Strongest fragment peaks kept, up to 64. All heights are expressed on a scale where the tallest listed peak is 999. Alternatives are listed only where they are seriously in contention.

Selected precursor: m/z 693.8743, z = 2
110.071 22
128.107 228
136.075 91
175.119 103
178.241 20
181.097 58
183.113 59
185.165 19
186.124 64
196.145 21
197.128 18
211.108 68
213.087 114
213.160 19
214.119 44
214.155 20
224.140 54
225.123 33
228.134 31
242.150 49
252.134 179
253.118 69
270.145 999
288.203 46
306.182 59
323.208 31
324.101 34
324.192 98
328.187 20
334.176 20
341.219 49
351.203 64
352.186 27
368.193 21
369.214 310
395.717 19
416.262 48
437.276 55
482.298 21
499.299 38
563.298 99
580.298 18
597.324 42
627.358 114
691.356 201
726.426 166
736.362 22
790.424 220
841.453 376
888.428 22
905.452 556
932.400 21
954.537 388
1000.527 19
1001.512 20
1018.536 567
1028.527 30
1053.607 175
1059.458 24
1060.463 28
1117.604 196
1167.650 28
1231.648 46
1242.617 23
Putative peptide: (ac)-LNVLDVQM(ox)QIR
Confidence: 0.55
Close rivals: none
Observed mass: 1385.734 Da
Annotated peaks: y1+ = 175.119 | y2+ = 288.203 | y3+ = 416.262 | y4+ = 563.298 | y5+ = 691.356 | y6+ = 790.424 | y6++ = 395.717 | y7+ = 905.452 | y8+ = 1018.536 | y9+ = 1117.604 | y10+ = 1231.648 | b2+ = 270.145 | b3+ = 369.214 | b4+ = 482.298 | b5+ = 597.324 | y4-CH4SO+ = 499.299 | y5-CH4SO+ = 627.358 | y6-CH4SO+ = 726.426 | y7-CH4SO+ = 841.453 | y7-NH3+ = 888.428 | y8-CH4SO+ = 954.537 | y8-H2O+ = 1000.527 | y8-NH3+ = 1001.512 | y9-CH4SO+ = 1053.607 | y10-CH4SO+ = 1167.650 | b2-H2O+ = 252.134 | b2-NH3+ = 253.118 | b3-H2O+ = 351.203 | b3-NH3+ = 352.186 | b5-NH3+ = 580.298 | a1+ = 128.107 | a2+ = 242.150 | a3+ = 341.219 | int(VL-CO) = 185.165 | int(NV-CO) = 186.124 | int(VL) = 213.160 | int(NV) = 214.119 | int(VQ) = 228.134 | int(VLD) = 328.187

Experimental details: The sample originates from Prevotella intermedia ATCC 25611 = DSM 20706. Recorded for this sample: strain: ATCC 25611. Proteolysis was carried out with trypsin. The mass spectrometer used was Orbitrap Fusion Lumos, with HCD as the fragmentation method.